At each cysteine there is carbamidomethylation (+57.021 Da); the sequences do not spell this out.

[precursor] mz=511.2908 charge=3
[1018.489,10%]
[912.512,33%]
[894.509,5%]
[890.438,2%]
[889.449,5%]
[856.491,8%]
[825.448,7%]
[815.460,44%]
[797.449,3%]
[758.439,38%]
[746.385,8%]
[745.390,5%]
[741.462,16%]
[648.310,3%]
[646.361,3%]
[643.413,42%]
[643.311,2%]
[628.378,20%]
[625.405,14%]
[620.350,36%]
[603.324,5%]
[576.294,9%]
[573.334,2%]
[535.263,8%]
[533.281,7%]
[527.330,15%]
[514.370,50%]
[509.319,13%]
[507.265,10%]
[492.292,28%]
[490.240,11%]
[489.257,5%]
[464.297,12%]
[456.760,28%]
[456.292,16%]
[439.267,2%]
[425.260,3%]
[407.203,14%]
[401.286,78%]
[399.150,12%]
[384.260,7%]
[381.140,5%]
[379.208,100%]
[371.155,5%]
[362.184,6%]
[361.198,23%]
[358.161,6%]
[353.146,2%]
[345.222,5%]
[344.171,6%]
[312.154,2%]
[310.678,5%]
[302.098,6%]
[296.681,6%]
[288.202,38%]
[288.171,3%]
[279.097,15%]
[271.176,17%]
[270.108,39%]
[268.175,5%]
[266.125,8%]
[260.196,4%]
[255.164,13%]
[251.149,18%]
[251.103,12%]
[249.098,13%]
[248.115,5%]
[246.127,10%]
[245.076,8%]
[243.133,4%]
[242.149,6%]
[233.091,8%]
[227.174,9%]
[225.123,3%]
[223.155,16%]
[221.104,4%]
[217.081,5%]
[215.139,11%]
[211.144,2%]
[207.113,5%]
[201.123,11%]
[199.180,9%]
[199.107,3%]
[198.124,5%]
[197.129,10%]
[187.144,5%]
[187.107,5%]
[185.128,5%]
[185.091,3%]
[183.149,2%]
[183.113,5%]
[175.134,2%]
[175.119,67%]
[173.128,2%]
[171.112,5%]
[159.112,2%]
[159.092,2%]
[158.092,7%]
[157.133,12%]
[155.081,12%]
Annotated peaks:
- 155.081: int. PG
- 158.092: y_1-NH3
- 175.119: y_1
- 199.180: int. II-CO
- 215.139: int. EI-CO
- 217.081: int. DE-CO
- 223.155: int. HI-CO
- 225.123: b_2-NH3
- 227.174: int. II
- 242.149: b_2
- 243.133: int. EI
- 245.076: int. DE
- 251.149: int. HI
- 266.125: int. QH
- 270.108: int. PGD
- 271.176: y_2-NH3
- 288.202: y_2
- 302.098: int. GDE
- 310.678: b_5++
- 358.161: int. DEI
- 361.198: b_3-H2O
- 362.184: b_3-NH3
- 379.208: b_3
- 384.260: y_3-NH3
- 399.150: int. PGDE
- 401.286: y_3
- 456.760: y_8++
- 464.297: a_4
- 492.292: b_4
- 507.265: int. QHIQ
- 514.370: y_4
- 603.324: b_5-NH3
- 620.350: b_5
- 625.405: y_5-H2O
- 643.413: y_5
- 758.439: y_6
- 797.449: y_7-H2O
- 815.460: y_7
- 889.449: b_8
- 894.509: y_8-H2O
- 912.512: y_8
- 1018.489: b_9
Possible sequences: {"LQHIQPGDEIILR": "confident"}
Modified residues: none; Theoretical neutral mass: 1530.8518 Da; Precursor error: -0.8 ppm; Explained intensity: 69%; Taxon: Ruegeria pomeroyi; Order not fixed by the main ion series: L1-Q2

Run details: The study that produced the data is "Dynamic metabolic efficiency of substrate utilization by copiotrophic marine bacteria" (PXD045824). Species listed for the study: Alteromonas macleodii and Ruegeria pomeroyi DSS-3. Peptides were generated by digestion with trypsin. For these measurements the instrument was Orbitrap Fusion.